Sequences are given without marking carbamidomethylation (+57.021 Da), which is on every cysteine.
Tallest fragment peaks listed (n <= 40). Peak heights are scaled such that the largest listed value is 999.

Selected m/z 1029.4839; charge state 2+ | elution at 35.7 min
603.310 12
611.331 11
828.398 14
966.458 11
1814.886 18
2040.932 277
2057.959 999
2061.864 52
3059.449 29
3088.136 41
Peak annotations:
- 2057.959: parent
- 1814.886: y15
- 603.310: y5
Assignment: QDGKIEWCTISHAEQQK
ID confidence: 60%
Next best: other [40%]

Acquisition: Digestion of the proteins employed trypsin. The spectra were recorded on timsTOF Pro.